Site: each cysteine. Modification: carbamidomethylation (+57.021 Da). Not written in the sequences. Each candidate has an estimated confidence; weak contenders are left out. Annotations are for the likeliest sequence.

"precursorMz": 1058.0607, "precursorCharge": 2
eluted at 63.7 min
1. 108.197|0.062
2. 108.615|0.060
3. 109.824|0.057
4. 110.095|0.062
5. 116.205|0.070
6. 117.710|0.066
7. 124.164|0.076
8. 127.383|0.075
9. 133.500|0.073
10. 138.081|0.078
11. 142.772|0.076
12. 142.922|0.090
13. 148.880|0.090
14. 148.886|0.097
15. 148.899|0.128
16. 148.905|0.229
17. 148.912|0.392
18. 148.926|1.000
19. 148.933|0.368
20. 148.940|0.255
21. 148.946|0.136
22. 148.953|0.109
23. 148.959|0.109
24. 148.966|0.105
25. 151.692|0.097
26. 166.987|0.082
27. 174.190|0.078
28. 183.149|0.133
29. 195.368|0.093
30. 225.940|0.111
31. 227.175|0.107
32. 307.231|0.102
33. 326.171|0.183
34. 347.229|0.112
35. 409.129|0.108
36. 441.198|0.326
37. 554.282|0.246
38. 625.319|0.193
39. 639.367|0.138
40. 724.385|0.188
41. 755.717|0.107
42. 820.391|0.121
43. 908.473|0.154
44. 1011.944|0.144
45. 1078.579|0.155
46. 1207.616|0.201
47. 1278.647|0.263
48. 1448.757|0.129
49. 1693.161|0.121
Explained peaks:
347.229: y(3) +LSK
908.473: y(8)
1078.579: y(10) +GL
1207.616: y(11) +E
1278.647: y(12) +A
1448.757: y(14) +AV
554.282: b(5)
183.149: a(2)
Putative peptide: LPLDDIAVAEGLGFDELLSK
Chance of being right: 90%
Lower-ranked matches: none
Mods: none
Error: -3.7 ppm
Explained intensity: 18%
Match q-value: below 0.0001
Precursor neutral mass: 2114.107 Da

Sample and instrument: The biological material was derived from Prevotella intermedia ATCC 25611 = DSM 20706. Digestion protease: trypsin. The instrument used was Orbitrap Fusion Lumos.